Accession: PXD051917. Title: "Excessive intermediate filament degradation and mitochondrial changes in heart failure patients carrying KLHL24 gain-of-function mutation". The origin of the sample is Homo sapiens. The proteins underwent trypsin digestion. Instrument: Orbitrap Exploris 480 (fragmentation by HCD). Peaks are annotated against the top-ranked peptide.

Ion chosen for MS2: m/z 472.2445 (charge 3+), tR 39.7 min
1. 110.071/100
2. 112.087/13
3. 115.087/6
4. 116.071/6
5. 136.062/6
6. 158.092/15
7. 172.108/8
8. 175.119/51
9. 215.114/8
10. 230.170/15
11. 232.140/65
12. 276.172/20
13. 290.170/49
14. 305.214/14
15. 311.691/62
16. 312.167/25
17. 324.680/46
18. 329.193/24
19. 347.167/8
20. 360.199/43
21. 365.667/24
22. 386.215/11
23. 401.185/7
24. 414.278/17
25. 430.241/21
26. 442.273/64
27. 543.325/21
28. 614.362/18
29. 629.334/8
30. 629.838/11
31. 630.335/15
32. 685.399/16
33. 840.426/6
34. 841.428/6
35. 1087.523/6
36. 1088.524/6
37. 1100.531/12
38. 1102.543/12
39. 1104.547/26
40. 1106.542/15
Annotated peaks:
175.119 → y1
232.140 → y2
329.193 → y3
430.241 → y4
543.325 → y5
614.362 → y6
685.399 → y7
442.273 → b1
290.170 → b2++
365.667 → b3++
401.185 → b4++
158.092 → y1-NH3
215.114 → y2-NH3
312.167 → y3-NH3
414.278 → a1
110.071 → Imm-H
112.087 → Imm-R-NH3
305.214 → tag ion
Peptide call: (+304.21)-HHC(+47.98)AAITPGR, 90%
Chemical formula: C52[13C]7H96N18[15N]2O18S; Precursor mass error: +0.6 ppm; Source protein: Golgi apparatus protein 1 (GLG1, Q92896); Residues: 1077-1086; Organism: Homo sapiens; Observed mass: 1413.712 Da; Order not shown by the fragments: none